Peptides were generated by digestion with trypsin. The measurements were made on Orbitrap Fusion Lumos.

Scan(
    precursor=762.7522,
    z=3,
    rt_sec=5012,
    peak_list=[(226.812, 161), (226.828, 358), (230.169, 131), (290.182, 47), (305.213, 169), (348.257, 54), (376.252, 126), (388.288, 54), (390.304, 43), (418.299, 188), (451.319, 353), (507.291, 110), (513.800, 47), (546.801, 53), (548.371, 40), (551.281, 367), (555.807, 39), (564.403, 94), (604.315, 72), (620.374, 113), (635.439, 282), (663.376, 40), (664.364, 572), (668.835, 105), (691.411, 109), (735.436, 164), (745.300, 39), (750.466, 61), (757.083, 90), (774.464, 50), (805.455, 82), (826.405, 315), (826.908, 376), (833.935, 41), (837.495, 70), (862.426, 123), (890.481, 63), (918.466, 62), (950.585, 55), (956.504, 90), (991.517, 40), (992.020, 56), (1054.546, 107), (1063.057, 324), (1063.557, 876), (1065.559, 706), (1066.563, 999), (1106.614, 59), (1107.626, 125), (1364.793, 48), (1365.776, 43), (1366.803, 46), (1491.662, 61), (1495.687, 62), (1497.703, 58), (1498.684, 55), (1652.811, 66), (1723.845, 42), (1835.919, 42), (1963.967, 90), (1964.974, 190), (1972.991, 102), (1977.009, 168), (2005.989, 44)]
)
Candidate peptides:
* [+304.2071]-AMLANMRDELSDALK[+304.2071] [0.99]
Modifications: a TMTpro tag on the N-terminus and a TMTpro tag on K15
Elemental formula: C85[13C]14H170N22[15N]4O30S2
Theoretical neutral mass: 2285.2369 Da
Explained intensity: 30%
Order not fixed by the main ion series: M6-R7
Ions assigned: {"826.908": "b(12) 2+ isotope", "451.319": "y(1)", "826.405": "b(12) 2+", "635.439": "y(3)", "305.213": "whole tag", "376.252": "b(1)", "620.374": "b(3)", "507.291": "b(2)", "691.411": "b(4)", "668.835": "b(9) 2+", "564.403": "y(2)", "757.083": "precursor-NH3 3+", "805.455": "b(5)", "604.315": "b(8) 2+", "837.495": "y(5)", "890.481": "y(13) 2+", "918.466": "b(14) 2+", "750.466": "y(4)", "950.585": "y(6)", "348.257": "a(1)", "546.801": "b(7) 2+", "1835.919": "b(14)", "833.935": "y(12) 2+"}